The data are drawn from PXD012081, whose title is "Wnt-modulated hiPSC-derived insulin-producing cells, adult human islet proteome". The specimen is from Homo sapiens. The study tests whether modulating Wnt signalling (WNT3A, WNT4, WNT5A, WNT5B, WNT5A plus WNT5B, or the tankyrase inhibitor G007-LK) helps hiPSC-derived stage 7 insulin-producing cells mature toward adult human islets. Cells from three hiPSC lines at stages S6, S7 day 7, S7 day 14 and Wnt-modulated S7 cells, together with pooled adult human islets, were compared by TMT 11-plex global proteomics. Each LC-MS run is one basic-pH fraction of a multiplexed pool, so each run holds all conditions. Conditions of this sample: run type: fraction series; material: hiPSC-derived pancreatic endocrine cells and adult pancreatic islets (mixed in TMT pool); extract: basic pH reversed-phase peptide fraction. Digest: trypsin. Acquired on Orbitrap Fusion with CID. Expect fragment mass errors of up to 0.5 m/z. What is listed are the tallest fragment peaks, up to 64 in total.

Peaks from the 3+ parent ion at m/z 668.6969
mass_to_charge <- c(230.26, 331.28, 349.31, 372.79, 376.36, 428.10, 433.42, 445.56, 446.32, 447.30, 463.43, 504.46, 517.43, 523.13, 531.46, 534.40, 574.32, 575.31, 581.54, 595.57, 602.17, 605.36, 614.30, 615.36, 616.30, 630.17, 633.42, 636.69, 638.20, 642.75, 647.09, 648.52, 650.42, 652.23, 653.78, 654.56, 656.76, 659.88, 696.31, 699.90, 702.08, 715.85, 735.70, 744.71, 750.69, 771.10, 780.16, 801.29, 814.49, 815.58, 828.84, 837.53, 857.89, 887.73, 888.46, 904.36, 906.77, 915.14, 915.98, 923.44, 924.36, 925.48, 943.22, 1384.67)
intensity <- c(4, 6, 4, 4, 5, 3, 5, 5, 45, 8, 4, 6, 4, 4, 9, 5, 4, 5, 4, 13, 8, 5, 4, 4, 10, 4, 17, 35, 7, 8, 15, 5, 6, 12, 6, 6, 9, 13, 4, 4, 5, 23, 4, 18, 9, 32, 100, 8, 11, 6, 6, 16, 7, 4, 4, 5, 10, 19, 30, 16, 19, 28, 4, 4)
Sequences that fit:
* (+229.16)-TN(+0.98)EK(+229.16)EQLQGLNDR (prob. 98%)
Theoretical neutral mass: 2003.0689 Da | Mass error: -0.0 ppm | Intensity explained: 54% | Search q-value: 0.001 | Protein's organism: Homo sapiens | Neutral mass: 2003.069 Da | Stretches of unproven order: K4-E5
Annotated peaks: 780.16 -> y11^2, 446.32 -> b2, 771.10 -> y11-H2O^2, 915.98 -> b12^2, 925.48 -> y8-H2O, 715.85 -> b8^2 or y10^2, 744.71 -> b9^2, 837.53 -> y12^2, 595.57 -> b6^2, 652.23 -> b7^2, 906.77 -> b12-H2O^2, 531.46 -> b5^2, 642.75 -> b7-H2O^2, 447.30 -> b2 iso1, 801.29 -> b10^2, 857.89 -> b11^2, 331.28 -> b1, 575.31 -> b3, 574.32 -> y5, 517.43 -> y4